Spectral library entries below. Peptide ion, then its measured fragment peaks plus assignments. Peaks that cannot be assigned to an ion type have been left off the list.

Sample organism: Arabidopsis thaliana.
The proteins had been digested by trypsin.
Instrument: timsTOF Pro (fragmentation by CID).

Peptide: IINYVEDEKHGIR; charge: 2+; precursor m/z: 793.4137
341.224 | 0.03 (b(3)); 345.230 | 0.04 (y(3)); 482.291 | 0.07 (y(4)); 502.219 | 0.01 (EDEK internal)
533.283 | 0.01 (y(9)-17^2+); 610.391 | 0.02 (y(5)); 680.347 | 0.10 (y(11)^2+); 728.378 | 0.03 (y(12)-17^2+)
732.405 | 0.01 (b(6)); 736.895 | 0.02 (y(12)^2+); 739.427 | 0.05 (y(6)); 983.499 | 0.11 (y(8))
1082.576 | 0.07 (y(9)); 1359.684 | 0.02 (y(11)); 1585.855 | 1.00 (prec)
Chance of being right: 90%

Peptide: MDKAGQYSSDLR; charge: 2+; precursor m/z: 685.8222
247.079 | 0.02 (b(2)); 288.207 | 0.11 (y(2)); 375.175 | 0.03 (b(3)); 403.236 | 0.02 (y(3))
418.216 | 0.02 (a(4)); 428.201 | 0.06 (b(4)-18); 446.211 | 0.11 (b(4)); 503.238 | 0.03 (b(5))
554.278 | 0.02 (y(10)-17^2+); 577.300 | 0.10 (y(5)); 603.301 | 0.02 (a(6)); 611.803 | 0.01 (y(11)-17^2+)
614.265 | 0.02 (b(6)-17); 631.297 | 0.03 (b(6)); 722.359 | 0.01 (y(6)-18); 740.365 | 0.11 (y(6))
766.370 | 0.02 (a(7)); 794.357 | 0.02 (b(7)); 868.428 | 0.06 (y(7)); 925.451 | 0.21 (y(8))
996.490 | 0.20 (y(9)); 1083.464 | 0.03 (b(10)); 1107.560 | 0.04 (y(10)-17); 1124.588 | 0.22 (y(10))
1239.614 | 0.12 (y(11)); 1370.654 | 1.00 (prec)
Chance of being right: 99%